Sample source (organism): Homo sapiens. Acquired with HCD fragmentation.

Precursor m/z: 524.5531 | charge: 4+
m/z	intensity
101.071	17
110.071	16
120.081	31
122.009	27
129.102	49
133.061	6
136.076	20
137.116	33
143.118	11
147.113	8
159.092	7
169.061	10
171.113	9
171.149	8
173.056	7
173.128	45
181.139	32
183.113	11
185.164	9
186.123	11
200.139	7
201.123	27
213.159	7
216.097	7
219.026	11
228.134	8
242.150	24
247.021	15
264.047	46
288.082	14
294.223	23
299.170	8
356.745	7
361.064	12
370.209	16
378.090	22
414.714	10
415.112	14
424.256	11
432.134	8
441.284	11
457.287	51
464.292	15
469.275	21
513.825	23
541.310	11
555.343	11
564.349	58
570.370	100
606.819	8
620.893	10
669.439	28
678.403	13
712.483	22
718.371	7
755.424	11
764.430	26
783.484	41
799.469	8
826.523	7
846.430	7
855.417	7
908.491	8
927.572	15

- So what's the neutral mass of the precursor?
  The value is 2094.183 Da, the product of (m/z − 1.00728) and 4.

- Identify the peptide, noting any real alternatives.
  * AGIQVVGDDLTVTNPKRIAK	0.99

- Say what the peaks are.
  a2 at 101.07; y1-H2O at 129.10; y1 at 147.11; y2-H2O at 200.14; y2-NH3 at 201.12; b3 at 242.15; GDD internal at 288.08; GIQ internal at 299.17; y6²⁺ at 356.75; b4 at 370.21; a5 at 441.28; y8²⁺ at 464.29; b5 at 469.28; y9²⁺ at 513.83; y10-H2O²⁺ at 555.34; y10²⁺ at 564.35; y11²⁺ at 620.89; y12²⁺ at 678.40; y6 at 712.48; y14-H2O²⁺ at 755.42; y14²⁺ at 764.43; y7 at 826.52; b9 at 855.42; y8 at 927.57

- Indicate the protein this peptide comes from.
  Alpha-enolase (ENO1, P06733), residues 311 to 330.

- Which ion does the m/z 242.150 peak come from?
  The signal at m/z 242.150 corresponds to b3, namely the first 3 residues (AGI), charge 1+.